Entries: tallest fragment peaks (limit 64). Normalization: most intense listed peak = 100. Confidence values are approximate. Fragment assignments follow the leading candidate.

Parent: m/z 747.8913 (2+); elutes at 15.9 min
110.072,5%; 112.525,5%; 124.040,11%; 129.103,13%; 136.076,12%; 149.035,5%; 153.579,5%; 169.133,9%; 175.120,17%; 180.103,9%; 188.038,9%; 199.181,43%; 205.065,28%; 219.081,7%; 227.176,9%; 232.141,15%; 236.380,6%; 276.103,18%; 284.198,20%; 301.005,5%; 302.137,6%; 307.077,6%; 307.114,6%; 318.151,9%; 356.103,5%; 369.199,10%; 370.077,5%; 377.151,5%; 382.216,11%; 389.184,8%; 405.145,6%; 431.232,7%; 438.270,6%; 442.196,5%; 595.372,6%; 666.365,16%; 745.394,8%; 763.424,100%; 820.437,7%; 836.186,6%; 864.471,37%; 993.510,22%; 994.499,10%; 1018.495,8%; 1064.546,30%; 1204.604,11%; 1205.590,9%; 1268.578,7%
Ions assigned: 175.12 y1 +R, 232.14 y2 +G, 369.20 y3 +H, 666.37 y6 +PSL, 763.42 y7 +P, 382.22 y7 2+, 864.47 y8 +T, 993.51 y9 +E, 1064.55 y10 +A, 227.18 b2 +LI, 284.20 b3 +G, 431.23 b4 +M(+15.99), 1204.60 y12-CH4SO, 438.27 b5-CH4SO, 199.18 a2, 205.07 internal GM(+15.99), 219.08 internal M(+15.99)A, 276.10 internal GM(+15.99)A, 302.14 internal AET, 318.15 internal IGM(+15.99), 389.18 internal IGM(+15.99)A, 405.15 internal GM(+15.99)AE, 110.07 H immonium
Leading candidate: LIGM(+15.99)AETPPSLHGR, probability 99%
Calculated monoisotopic mass: 1493.7660 Da; Intensity explained: 71%; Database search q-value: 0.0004; Source protein: CHASE3 domain-containing protein (NITMOv2_4532, A0A0K2GJ01); Location: 96-109; Organism: Nitrospira moscoviensis; Order taken from the database: P9-L11

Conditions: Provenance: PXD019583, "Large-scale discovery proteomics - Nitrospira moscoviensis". Species of origin: Nitrospira moscoviensis. Experimental condition: strain: M-1; genome: NZ_CP011801.1; material: cells; medium: NOB mineral salts medium with nitrite; setting: membrane bioreactor, steady state; extract: membrane protein fraction (DDM solubilised). Digestion enzyme: trypsin. Instrument | Q Exactive.